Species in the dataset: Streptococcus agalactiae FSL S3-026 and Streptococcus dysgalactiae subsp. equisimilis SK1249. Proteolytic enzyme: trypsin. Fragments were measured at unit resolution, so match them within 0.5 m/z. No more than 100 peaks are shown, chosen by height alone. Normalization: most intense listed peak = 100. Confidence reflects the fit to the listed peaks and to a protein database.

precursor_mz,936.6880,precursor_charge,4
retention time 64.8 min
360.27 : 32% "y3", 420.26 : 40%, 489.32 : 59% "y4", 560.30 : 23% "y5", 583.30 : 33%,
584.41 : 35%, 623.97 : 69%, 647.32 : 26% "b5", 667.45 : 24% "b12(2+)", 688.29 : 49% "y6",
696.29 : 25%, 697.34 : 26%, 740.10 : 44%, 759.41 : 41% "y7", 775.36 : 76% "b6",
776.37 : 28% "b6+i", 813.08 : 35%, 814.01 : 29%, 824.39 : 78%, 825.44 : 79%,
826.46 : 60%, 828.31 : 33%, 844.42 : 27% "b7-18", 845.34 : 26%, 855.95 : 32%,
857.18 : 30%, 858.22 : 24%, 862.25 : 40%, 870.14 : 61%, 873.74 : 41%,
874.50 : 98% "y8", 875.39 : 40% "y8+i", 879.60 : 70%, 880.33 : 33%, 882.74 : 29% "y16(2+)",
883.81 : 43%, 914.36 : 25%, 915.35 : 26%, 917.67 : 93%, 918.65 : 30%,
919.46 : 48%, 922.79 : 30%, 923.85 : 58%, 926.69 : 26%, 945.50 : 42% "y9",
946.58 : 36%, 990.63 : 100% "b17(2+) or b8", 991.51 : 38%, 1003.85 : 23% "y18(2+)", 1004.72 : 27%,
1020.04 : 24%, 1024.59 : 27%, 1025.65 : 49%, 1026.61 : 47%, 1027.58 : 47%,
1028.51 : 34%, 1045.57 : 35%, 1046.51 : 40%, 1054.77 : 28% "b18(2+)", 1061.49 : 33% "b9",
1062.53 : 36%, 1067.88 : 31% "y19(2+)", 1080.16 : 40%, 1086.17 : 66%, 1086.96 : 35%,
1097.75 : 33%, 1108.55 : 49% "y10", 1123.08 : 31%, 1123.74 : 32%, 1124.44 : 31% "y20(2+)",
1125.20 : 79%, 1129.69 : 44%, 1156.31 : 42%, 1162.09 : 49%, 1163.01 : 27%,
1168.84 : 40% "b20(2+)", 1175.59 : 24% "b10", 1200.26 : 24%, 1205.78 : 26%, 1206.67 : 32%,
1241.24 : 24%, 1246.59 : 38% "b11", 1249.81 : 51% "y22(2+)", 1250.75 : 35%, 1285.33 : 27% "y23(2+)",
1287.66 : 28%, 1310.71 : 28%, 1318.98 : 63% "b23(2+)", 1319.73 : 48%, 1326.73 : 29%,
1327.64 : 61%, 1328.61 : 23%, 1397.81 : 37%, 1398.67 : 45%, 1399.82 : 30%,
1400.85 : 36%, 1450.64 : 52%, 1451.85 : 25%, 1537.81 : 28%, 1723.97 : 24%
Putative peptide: LQQNYQSQANASYNQQLQDLNDAYADAQAEVNK
Assignment confidence: near certain, 99%
Other contenders: n/a
Modified residues: none; Calculated monoisotopic mass: 3742.7095 Da; Precursor mass error: +3.6 ppm; Precursor neutral mass: 3742.723 Da